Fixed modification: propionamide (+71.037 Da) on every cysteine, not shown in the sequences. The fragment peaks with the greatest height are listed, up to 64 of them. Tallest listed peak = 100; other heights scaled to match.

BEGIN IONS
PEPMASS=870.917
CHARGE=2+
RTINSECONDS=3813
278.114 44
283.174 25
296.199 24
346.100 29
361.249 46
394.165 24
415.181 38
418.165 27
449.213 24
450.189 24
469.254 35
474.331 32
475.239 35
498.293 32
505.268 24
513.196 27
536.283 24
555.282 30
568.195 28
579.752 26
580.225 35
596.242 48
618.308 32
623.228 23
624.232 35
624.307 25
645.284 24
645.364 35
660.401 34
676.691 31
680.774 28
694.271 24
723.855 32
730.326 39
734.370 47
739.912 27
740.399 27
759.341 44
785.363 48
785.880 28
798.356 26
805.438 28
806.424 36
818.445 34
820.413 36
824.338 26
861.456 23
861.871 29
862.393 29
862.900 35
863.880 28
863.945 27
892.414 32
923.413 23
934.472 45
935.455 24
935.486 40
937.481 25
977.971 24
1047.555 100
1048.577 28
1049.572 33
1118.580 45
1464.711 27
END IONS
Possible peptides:
* NYTDEAIETDDLTIK (99%)
Mods: none
Backbone bonds with an ion: 7 of 14
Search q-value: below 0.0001
Protein match: Proteasome subunit alpha type-7 (PSMA7, O14818)
Position in protein: 175-189
Measured neutral mass: 1739.819 Da
Order taken from the database: N1-Y2, T3-E5, T9-D11, T13-K15
Interpreted peaks: 278.114: b2 | 361.249: y3 | 474.331: y4 | 623.228: b5 | 694.271: b6 | 723.855: y13-NH3²⁺ | 805.438: y7 | 862.393: prec-NH3²⁺ | 862.900: prec-NH3²⁺+i | 934.472: y8 | 1047.555: y9 | 1118.580: y10

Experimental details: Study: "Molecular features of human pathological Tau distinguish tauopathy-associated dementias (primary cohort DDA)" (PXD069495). The sample material stems from Homo sapiens. The sample: material: cerebral cortex; clinical group: Alzheimer disease; extract: sarkosyl-insoluble fraction. enzyme=trypsin. Data were collected on timsTOF Pro.